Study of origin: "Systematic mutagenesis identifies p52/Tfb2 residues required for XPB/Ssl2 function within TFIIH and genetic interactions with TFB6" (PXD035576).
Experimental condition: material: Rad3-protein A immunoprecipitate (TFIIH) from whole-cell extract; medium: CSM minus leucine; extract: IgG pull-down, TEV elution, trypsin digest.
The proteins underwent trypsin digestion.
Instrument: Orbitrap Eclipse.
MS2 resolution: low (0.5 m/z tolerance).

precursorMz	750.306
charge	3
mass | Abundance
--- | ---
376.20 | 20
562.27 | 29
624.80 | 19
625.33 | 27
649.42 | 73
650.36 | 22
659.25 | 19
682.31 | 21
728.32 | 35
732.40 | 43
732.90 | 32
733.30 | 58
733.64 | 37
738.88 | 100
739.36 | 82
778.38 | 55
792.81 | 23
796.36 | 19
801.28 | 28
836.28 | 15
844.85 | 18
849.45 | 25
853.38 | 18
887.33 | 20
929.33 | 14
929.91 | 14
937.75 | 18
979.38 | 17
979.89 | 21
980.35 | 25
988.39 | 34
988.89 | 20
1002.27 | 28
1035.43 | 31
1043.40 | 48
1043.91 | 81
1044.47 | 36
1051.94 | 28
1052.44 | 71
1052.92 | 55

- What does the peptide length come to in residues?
  Peptide length = 21 residues.

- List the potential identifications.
  - NDSNNNNNNNGNNAESGETKQ (prob. 0.99)

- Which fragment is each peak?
  376.20 -> y3, 562.27 -> y5, 624.80 -> y12(2+), 649.42 -> y6, 650.36 -> y6 M+1, 659.25 -> b6, 738.88 -> y14(2+), 778.38 -> y7, 801.28 -> b15(2+), 849.45 -> y8, 887.33 -> b8, 937.75 -> b18(2+), 1051.94 -> b20(2+)